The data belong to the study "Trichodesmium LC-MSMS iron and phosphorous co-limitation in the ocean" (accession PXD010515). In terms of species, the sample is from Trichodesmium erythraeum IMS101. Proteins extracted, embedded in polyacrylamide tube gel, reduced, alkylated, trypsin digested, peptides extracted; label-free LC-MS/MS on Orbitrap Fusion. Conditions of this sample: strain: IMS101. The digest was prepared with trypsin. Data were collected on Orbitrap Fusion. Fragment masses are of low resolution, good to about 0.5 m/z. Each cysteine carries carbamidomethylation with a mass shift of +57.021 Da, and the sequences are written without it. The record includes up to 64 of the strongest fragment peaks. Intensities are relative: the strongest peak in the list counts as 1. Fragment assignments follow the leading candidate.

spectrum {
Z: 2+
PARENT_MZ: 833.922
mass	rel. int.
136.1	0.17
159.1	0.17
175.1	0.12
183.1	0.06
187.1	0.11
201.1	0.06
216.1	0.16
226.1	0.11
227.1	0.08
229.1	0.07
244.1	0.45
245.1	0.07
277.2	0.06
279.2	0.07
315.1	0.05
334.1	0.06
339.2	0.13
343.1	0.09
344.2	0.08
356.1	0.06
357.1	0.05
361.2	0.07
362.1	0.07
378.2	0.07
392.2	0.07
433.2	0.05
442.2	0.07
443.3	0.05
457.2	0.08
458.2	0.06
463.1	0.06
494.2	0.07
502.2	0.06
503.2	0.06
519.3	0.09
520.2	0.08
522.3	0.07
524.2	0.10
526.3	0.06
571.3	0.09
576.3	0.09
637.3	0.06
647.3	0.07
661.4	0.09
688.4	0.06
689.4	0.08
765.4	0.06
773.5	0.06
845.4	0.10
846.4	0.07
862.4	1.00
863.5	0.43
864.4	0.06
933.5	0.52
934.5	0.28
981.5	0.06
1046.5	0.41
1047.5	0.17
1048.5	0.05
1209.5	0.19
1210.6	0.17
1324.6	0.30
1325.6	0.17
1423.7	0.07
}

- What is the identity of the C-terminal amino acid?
  Arginine (R)

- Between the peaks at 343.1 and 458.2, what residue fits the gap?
  The gap amounts to 115.1; the matching residue is aspartate (D) at residue mass 115.0.

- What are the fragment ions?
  {"imm(Y)": 136.1, "imm(W)": 159.1, "y1": 175.1, "a2": 216.1, "b2-H2O": 226.1, "b2": 244.1, "a3": 315.1, "b3": 343.1, "y2": 361.2, "b4": 458.2, "y3": 524.2, "y4": 637.3, "y5": 765.4, "y6-NH3": 845.4, "y6-NH3 iso1": 846.4, "y6": 862.4, "y6 iso1": 863.5, "y7": 933.5, "y7 iso1": 934.5, "y8": 1046.5, "y8 iso1": 1047.5, "y9": 1209.5, "y9 iso1": 1210.6, "y10": 1324.6, "y10 iso1": 1325.6, "y11": 1423.7}

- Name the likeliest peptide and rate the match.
  GWVDYLAPQLYWR 0.99

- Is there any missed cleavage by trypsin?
  None were missed.